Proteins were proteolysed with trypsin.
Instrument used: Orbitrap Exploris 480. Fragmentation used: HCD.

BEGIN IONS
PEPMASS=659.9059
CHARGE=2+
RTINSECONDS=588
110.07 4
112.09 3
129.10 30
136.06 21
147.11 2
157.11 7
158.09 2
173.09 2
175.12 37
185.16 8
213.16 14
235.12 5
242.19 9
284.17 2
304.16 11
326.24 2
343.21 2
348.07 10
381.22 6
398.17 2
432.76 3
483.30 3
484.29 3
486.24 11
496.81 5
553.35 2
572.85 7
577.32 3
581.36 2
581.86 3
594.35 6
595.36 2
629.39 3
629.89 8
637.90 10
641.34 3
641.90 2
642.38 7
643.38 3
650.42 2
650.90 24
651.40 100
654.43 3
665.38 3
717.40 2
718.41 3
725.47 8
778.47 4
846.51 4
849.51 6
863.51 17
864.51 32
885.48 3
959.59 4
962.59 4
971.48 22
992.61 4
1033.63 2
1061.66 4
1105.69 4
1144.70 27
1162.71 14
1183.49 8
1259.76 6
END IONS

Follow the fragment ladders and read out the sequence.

Neutral mass 1317.797 Da (precursor m/z 659.9059, 2+).

For the y series, read from the C-terminus and start from water plus a proton (19.018):
y1 175.12: +156.10 = R
y? 594.35: +419.23 = an unresolved gap
y? 665.38: +71.03 = A
y? 778.47: +113.09 = L/I
y? 849.51: +71.04 = A
y? 962.59: +113.08 = L/I
y? 1061.66: +99.07 = V
y? 1162.71: +101.05 = T
MH+ - last y ion: 156.09 = R

From a start of one proton (1.007), the b ions read from the N-terminal end:
b? 654.43: +653.42 = an unresolved gap
b? 725.47: +71.04 = A
b? 959.59: +234.12 = tentatively A + Y, or F + S, or H + P, order unknown
b? 1144.70: +185.11 = tentatively G + K, order unknown
Gap from the last b ion to MH+ - H2O: 156.09 = R

That gives RTVLALA{234.12}{185.11}R; these steps do not settle the rest. L = Leu or Ile.

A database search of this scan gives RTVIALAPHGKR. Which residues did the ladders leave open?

234.12: PH, 234.112 by calculation
185.11: GK, 185.116 by calculation
The peptide's calculated mass is 1317.799 Da.

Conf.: 99%
Identified fragments: 175.12: y_1; 594.35: y_5; 665.38: y_6; 778.47: y_7; 849.51: y_8; 962.59: y_9; 1061.66: y_10; 1162.71: y_11; 581.86: y_11^2+; 654.43: b_6; 725.47: b_7; 959.59: b_9; 1144.70: b_11; 572.85: b_11^2+; 157.11: y_1-H2O; 158.09: y_1-NH3; 343.21: y_3-NH3; 577.32: y_5-NH3; 381.22: y_7-NH3^2+; 650.90: p-H2O^2+; 651.40: p-NH3^2+; 185.16: internal-VI-CO; 213.16: internal-VI; 235.12: internal-PH; 110.07: imm. H; 112.09: imm. R-NH3